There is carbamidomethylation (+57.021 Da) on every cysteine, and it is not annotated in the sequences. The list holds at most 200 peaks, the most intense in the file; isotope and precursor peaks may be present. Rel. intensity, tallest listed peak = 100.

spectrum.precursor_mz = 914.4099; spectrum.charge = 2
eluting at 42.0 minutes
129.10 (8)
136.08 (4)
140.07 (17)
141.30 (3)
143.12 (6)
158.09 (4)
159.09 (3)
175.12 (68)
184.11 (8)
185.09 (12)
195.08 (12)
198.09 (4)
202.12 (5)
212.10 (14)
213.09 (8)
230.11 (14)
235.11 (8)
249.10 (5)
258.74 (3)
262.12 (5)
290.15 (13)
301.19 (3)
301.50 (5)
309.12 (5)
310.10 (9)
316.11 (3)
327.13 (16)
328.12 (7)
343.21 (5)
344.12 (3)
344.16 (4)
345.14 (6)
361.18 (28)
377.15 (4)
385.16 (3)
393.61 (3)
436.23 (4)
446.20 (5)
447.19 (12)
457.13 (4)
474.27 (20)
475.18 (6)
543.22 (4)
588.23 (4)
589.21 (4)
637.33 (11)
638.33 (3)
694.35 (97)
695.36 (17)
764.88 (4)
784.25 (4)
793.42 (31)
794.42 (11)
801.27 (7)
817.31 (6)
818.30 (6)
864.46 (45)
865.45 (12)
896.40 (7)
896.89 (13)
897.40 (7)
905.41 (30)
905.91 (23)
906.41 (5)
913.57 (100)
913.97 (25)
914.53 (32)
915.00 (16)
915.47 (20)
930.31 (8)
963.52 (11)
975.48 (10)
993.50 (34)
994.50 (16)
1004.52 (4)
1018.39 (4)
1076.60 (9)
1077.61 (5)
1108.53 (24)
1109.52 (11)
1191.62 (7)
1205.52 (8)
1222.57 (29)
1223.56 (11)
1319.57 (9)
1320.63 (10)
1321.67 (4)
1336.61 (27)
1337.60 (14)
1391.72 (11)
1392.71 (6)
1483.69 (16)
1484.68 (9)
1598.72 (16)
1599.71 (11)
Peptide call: QTDFNNDEAVGYLADR
Match confidence: 0.99
PTMs: none | Formula: C77H114N22O30 | Theoretical neutral mass: 1826.8071 Da | Precursor mass error: -1.0 ppm | Share of listed intensity explained: 57% | Bond coverage: 14 of 15 | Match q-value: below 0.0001 | Protein match: GTPase Obg (obgE, A0ABY6I544) | Residues: 379-394 | Taxon: Streptomyces peucetius | Measured neutral mass: 1826.805 Da
Peak assignments:
136.08  immonium Y
158.09  y1-NH3
175.12  y1
202.12  a2
212.10  b2-H2O
213.09  b2-NH3
230.11  b2
262.12  internal FN
290.15  y2
327.13  b3-H2O
328.12  b3-NH3
344.16  y3-NH3
345.14  b3
361.18  y3
377.15  internal DFN
474.27  y4
475.18  b4-NH3
637.33  y5
638.33  y5+i
694.35  y6
695.36  y6+i
793.42  y7
794.42  y7+i
817.31  b7-H2O
818.30  b7-NH3
864.46  y8
865.45  y8+i
905.41  precursor-H2O(2+)
905.91  precursor-H2O(2+)+i
906.41  precursor-H2O(2+)+2i
975.48  y9-H2O
993.50  y9
994.50  y9+i
1018.39  b9-NH3
1108.53  y10
1222.57  y11
1319.57  y12-NH3
1336.61  y12
1483.69  y13
1484.68  y13+i
1598.72  y14

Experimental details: Species of origin: Streptomyces peucetius subsp. caesius. Protease used: trypsin. For these measurements the instrument was Q Exactive HF and fragmentation was done by HCD.